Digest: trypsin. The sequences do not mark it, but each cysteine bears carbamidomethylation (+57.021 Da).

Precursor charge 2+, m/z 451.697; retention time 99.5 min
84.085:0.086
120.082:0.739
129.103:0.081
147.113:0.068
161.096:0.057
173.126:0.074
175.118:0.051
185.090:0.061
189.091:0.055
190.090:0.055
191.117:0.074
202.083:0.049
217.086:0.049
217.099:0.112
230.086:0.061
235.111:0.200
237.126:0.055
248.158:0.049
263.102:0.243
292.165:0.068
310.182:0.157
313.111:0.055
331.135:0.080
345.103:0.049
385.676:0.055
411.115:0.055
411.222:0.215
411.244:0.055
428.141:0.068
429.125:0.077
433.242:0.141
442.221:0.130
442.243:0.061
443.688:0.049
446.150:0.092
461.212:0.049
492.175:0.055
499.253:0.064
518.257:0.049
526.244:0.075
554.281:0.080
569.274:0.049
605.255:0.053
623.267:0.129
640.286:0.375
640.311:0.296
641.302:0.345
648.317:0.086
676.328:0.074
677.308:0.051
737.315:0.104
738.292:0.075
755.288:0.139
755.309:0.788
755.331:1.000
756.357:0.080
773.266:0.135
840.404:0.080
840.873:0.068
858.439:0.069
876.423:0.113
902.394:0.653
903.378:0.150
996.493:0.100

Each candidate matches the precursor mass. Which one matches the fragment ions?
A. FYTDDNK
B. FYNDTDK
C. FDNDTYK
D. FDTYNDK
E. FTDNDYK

C - FDNDTYK. The counts of b and y ions that match are 2 for A, 2 for B, 8 for C, 4 for D and 3 for E.

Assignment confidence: 0.99
Peak assignments: imm. F (120.082), y1-H2O+ (129.103), y1+ (147.113), a2+ (235.111), b2+ (263.102), y2-H2O+ (292.165), y2+ (310.182), int DND (345.103), y3+ (411.222), int DNDT (446.150), b4+ (492.175), y4+ (526.244), y5-NH3+ (623.267), y5+ (640.286), y6-H2O+ (737.315), y6-NH3+ (738.292), y6+ (755.331), precursor+ (902.394)